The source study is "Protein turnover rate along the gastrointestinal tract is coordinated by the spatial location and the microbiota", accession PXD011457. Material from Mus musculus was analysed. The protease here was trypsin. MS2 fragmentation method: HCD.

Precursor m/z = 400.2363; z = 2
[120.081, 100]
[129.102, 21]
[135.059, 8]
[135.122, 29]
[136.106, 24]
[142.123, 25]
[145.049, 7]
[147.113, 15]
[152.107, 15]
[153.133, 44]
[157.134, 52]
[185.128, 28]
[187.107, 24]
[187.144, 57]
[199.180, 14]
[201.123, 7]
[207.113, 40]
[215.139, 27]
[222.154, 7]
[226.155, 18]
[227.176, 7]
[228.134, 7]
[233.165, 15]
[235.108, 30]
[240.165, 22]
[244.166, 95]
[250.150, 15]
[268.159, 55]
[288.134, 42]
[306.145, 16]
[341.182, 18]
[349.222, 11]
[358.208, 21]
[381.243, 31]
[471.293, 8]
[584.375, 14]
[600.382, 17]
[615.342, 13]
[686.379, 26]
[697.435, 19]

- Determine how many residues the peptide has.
  A total of 7 residues.

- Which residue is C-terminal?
  K, lysine.

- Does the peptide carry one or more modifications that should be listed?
  Yes. On the peptide: a heavy SILAC label on K7.

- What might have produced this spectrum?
  IASFLDK[Label:13C(6)]
Probability correct: 99%

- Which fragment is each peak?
  153.133 y1; 268.159 y2; 381.243 y3; 615.342 y5; 686.379 y6; 185.128 b2; 135.122 y1-H2O; 136.106 y1-NH3; 250.150 y2-H2O; 157.134 a2; 244.166 a3; 207.113 SF-CO internal; 235.108 SF internal; 288.134 ASF-H2O internal; 306.145 ASF internal; 120.081 imm(F)